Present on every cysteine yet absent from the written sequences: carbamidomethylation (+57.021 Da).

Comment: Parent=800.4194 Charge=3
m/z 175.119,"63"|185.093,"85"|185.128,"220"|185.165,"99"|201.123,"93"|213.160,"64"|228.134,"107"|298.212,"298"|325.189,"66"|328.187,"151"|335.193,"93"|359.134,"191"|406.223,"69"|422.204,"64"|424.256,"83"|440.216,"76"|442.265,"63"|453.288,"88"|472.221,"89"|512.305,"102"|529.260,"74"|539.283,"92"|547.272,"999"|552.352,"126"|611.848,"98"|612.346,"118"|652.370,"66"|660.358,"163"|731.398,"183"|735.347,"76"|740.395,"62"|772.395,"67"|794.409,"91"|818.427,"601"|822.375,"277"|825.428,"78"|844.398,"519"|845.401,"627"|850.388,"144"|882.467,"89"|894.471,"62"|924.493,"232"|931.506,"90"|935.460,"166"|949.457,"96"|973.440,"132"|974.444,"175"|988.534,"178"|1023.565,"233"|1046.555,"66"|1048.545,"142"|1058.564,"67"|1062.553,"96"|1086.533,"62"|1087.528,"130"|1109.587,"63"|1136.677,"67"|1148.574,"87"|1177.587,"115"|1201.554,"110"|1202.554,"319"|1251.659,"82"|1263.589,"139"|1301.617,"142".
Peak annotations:
y(3)	335.19
y(5)	547.27
y(6)	660.36
y(7)	731.40
y(8)	818.43
y(9)	931.51
y(10)	988.53
y(11)	1148.57
y(12)	1263.59
b(3)	359.13
b(4)	472.22
b(8)	825.43
b(9)	924.49
b(10)	1023.57
y(5)-H2O	529.26
precursor-H2O³⁺	794.41
internal GAV	228.13
internal PGAV	325.19
internal VID	328.19
internal PGAVV	424.26
Candidates, best first:
#1 GDWIKPGAVVIDCGISAIPDSTK (prob. 90%)
Elemental formula: C106H171N27O34S; Calculated monoisotopic mass: 2398.2202 Da; Intensity explained: 40%; Bonds covered: 14 of 22; Protein: C-1-tetrahydrofolate synthase, cytoplasmic (PSYICH_LOCUS15104, A0A9P0GLG2); Taxon: Psylliodes chrysocephalus; Measured neutral mass: 2398.236 Da; Order not fixed by the main ion series: G1-W3, K5-A8, P19-D20, S21-K23

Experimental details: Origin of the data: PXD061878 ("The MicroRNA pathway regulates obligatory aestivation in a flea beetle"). Organism of origin: Psylliodes chrysocephalus. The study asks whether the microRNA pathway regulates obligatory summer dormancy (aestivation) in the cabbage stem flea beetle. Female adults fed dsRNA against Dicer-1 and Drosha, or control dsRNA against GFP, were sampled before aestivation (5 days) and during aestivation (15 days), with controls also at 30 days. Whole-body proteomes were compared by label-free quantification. Sample conditions: material: whole body, adult females (pool of 4). Enzyme used for proteolysis: trypsin. Recorded with HCD fragmentation (instrument: Q Exactive).